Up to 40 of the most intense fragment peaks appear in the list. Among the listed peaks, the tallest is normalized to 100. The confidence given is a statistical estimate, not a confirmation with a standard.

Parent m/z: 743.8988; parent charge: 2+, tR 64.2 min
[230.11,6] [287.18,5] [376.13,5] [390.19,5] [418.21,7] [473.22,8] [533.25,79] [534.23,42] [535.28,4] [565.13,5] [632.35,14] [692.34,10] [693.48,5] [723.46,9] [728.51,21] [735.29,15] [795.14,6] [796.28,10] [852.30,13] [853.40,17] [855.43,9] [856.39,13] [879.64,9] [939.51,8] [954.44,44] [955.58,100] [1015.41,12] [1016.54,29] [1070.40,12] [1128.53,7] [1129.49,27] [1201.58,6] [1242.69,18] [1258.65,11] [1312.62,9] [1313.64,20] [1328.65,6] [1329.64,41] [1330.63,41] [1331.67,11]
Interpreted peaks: y6+ (692.34) | y7+ +Y (855.43) | y8+ +V (954.44) | b1+ +(tmt)-G (287.18) | b2+ +M (418.21) | b3+ +D (533.25) | b4+ +V (632.35) | b6+ +YG (852.30) | b7+ +Y (1015.41) | b8+ +L (1128.53) | b10+ +LA (1312.62) | a2+ (390.19) | y6+ 13C (693.48)
Matches:
- (tmt)-GMDVYGYLLAR [almost certain]
Elemental formula: C65[13C]4H108N15[15N]O18S
Monoisotopic mass: 1485.7853 Da
Intensity explained: 31%
Bonds covered: 9 of 10
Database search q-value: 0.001
Species: Homo sapiens
Order not shown by the fragments: L9-A10

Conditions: Derived from Homo sapiens. Conditions of this sample: material: nuclear lysate; extract: streptavidin enrichment of biotin-tagged chromatin proteins. Proteolysis: trypsin. The fragmentation method was CID, and the measurements were made on LTQ Orbitrap. The fragment scans are low resolution (about ±0.5 m/z).